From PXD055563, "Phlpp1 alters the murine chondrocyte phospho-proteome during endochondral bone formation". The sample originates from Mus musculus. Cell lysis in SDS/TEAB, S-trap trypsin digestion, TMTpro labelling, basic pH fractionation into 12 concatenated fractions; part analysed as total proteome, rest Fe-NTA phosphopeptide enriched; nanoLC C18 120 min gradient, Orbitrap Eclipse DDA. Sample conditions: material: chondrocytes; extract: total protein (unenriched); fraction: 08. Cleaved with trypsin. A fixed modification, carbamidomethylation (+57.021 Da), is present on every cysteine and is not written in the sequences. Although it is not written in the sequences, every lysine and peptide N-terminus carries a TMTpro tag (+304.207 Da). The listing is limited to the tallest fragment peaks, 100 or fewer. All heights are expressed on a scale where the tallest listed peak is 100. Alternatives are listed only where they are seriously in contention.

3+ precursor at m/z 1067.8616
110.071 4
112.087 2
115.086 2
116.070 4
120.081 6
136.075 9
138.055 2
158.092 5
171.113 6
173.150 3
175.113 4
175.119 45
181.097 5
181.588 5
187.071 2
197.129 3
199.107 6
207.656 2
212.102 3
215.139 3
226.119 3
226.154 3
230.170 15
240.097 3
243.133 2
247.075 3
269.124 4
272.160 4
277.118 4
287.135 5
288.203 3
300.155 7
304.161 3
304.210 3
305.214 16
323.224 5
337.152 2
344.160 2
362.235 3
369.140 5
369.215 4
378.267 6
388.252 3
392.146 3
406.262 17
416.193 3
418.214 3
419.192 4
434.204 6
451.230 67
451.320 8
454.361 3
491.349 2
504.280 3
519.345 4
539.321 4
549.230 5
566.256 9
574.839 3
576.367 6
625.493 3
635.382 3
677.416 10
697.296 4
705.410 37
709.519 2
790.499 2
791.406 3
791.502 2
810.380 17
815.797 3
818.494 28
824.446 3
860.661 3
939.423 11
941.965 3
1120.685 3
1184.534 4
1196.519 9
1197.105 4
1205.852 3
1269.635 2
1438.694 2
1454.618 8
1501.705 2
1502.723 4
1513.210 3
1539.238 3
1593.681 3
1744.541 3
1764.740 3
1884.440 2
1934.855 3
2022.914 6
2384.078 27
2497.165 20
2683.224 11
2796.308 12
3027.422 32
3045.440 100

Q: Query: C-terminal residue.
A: Arginine [R].

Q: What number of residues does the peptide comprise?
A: Residue count: 25.

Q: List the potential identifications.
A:
1. TLGEIPTYGLAGNREEQEELMDFER: 99%

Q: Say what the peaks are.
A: y(1) at 175.12, y(2) at 304.16, y(3) at 451.23, y(3)^2 at 226.12, y(4) at 566.26, y(5) at 697.30, y(6) at 810.38, y(7) at 939.42, y(9) at 1196.52, y(11) at 1454.62, y(17) at 2022.91, y(20) at 2384.08, y(21) at 2497.17, y(23) at 2683.22, y(24) at 2796.31, b(1) at 406.26, b(2) at 519.35, b(3) at 576.37, b(4) at 705.41, b(5) at 818.49, y(1)-NH3 at 158.09, y(2)-NH3 at 287.14, y(3)-NH3 at 434.20, y(4)-NH3 at 549.23, y(12)-NH3 at 1593.68, y(14)-NH3 at 1764.74, a(1) at 378.27, a(2) at 491.35, a(4) at 677.42, a(5) at 790.50, internal-LG at 171.11, internal-PT-H2O at 181.10, internal-GE at 187.07, internal-PT at 199.11, internal-EI-CO at 215.14, internal-EI at 243.13, internal-MD at 247.08, internal-FE at 277.12, internal-LGE at 300.16, internal-DFE at 392.15, internal-PTYG at 419.19, imm R-NH3 at 112.09, imm F at 120.08, imm Y at 136.08, intact tag at 305.21, a(5) 13C at 791.50

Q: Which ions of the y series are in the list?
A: y1, y2, y3, y4, y5, y6, y7, y9, y11, y17, y20, y21, y23 and y24.

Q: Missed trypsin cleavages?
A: 1; cleavage was missed after R14.